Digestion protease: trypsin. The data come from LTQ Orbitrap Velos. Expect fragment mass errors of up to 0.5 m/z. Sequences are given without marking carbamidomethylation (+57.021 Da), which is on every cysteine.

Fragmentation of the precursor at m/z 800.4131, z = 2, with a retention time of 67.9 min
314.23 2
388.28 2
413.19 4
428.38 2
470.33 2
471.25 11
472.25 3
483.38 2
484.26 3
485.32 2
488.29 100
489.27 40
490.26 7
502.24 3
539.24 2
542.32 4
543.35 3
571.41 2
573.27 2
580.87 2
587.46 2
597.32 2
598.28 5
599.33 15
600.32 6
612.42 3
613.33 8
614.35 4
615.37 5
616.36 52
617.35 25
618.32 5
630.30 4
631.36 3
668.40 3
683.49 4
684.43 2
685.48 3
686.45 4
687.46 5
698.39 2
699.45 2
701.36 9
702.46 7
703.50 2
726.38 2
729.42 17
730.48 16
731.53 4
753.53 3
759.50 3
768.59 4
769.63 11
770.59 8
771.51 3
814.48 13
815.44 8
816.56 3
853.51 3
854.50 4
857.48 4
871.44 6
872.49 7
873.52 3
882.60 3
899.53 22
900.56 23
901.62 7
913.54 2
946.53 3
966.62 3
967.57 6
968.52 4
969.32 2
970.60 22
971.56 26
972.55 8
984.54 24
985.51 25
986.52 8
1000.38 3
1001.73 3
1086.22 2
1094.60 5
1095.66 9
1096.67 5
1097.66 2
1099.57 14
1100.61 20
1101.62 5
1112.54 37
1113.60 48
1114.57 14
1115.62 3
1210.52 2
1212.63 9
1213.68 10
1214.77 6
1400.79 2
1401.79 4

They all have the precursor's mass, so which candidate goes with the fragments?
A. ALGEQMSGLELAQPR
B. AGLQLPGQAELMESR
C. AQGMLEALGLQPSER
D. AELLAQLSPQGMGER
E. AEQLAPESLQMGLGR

C, i.e. AQGMLEALGLQPSER.

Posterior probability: 0.99
Labelled peaks: 488.29: y4; 616.36: y5; 489.27: y4 13C; 1112.54: b11; 617.35: y5 13C; 984.54: b10; 970.60: y9; 899.53: y8; 729.42: y6; 599.33: y5-NH3; 1099.57: y10; 814.48: b8; 471.25: y4-NH3; 1212.63: y11; 701.36: b7; 1095.66: b11-NH3; 815.44: b8 13C; 613.33: b6-NH3; 967.57: b10-NH3; 871.44: b9; 600.32: y5-NH3 13C; 598.28: y5-H2O; 1094.60: b11-H2O; 1096.67: b11-NH3 13C; 968.52: b10-NH3 13C; 854.50: b9-NH3; 630.30: b6; 614.35: b6-NH3 13C; 472.25: y4-NH3 13C; 966.62: b10-H2O; 853.51: b9-H2O; 484.26: b5-NH3; 1400.79: y13; 470.33: y4-H2O; 388.28: b4